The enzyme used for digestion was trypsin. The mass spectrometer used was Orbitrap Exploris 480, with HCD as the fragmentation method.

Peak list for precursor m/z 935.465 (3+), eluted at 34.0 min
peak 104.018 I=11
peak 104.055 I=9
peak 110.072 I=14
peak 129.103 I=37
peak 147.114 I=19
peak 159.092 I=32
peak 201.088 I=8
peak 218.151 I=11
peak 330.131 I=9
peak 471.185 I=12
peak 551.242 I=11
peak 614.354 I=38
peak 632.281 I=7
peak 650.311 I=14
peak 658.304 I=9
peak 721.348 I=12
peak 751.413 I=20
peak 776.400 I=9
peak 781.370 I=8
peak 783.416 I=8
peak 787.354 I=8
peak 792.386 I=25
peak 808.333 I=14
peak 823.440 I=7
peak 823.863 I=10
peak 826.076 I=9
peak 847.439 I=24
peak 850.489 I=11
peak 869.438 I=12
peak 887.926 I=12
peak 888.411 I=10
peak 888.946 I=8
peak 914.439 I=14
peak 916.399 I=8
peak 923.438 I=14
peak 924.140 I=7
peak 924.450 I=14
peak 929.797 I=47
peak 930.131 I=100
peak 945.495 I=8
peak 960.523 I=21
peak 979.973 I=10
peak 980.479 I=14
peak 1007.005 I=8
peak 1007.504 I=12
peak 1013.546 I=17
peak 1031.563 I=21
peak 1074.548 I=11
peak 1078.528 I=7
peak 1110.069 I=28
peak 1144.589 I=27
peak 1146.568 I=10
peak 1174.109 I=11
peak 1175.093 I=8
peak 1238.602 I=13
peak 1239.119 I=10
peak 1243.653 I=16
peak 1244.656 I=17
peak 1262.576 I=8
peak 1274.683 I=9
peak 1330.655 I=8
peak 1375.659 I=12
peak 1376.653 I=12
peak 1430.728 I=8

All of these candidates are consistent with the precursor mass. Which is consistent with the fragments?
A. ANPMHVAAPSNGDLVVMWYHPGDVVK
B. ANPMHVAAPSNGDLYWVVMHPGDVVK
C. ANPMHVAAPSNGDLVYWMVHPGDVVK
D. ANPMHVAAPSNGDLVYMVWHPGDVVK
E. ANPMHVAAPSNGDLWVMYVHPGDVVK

E, that is, ANPMHVAAPSNGDLWVMYVHPGDVVK. Matched b and y fragment ions: 11 for A, 10 for B, 12 for C, 11 for D and 15 for E.

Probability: 0.99
Explained peaks: 104.055 is M immonium, 110.072 is H immonium, 129.103 is y1-H2O, 147.114 is y1, 159.092 is W immonium, 471.185 is int(PSNGD), 551.242 is b5, 614.354 is y6, 650.311 is b6, 721.348 is b7, 751.413 is y7, 781.370 is b15(2+), 792.386 is b8, 850.489 is y8, 929.797 is prec-NH3(3+), 930.131 is prec-NH3(3+) M+1, 1007.005 is y18(2+), 1007.504 is y18(2+) M+1, 1013.546 is y9, 1144.589 is y10, 1243.653 is y11, 1244.656 is y11 M+1, 1262.576 is b13, 1375.659 is b14, 1376.653 is b14 M+1